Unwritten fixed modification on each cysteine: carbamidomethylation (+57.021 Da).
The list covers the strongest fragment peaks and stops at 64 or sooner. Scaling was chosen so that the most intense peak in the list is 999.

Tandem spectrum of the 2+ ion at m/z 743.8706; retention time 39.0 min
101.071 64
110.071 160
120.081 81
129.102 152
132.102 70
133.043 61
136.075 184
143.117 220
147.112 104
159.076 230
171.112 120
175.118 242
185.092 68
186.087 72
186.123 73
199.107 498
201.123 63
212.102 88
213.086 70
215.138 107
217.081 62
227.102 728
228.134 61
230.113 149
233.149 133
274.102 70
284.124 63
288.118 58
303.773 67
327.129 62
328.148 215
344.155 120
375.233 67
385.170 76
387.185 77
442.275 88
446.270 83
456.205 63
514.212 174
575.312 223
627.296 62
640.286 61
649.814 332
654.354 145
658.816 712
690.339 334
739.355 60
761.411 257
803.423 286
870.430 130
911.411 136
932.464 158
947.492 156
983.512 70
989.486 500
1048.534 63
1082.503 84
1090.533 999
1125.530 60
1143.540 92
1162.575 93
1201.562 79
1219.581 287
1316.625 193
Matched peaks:
* 175.118 = y1 +R
* 375.233 = y3 +TV
* 446.270 = y4 +A
* 575.312 = y5 +E
* 690.339 = y6 +D
* 803.423 = y7 +I
* 932.464 = y8 +E
* 989.486 = y9 +G
* 1090.533 = y10 +T
* 1219.581 = y11 +E
* 1316.625 = y12 +P
* 658.816 = y12^2
* 171.112 = b2 +GL
* 1201.562 = y11-H2O
* 649.814 = y12-H2O^2
* 143.117 = a2
* 159.076 = internal-TG
* 199.107 = internal-PE-CO
* 201.123 = internal-TV
* 227.102 = internal-PE
* 288.118 = internal-ETG
* 328.148 = internal-PET
* 385.170 = internal-PETG
* 514.212 = internal-PETGE
* 627.296 = internal-PETGEI
Rank 1: GLPETGEIDEATVR
Match probability: 99%
Formula: C62H103N17O25; Calculated monoisotopic mass: 1485.7311 Da; Error: -3.0 ppm; Order not fixed by the main ion series: G1-L2, T12-V13

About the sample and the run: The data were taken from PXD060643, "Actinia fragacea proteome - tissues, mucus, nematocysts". Material from Actinia fragacea was analysed. Sample conditions: extract: SDT buffer protein extract, trypsin digest. enzyme=trypsin. Acquisition details: instrument Q Exactive HF, fragmentation HCD.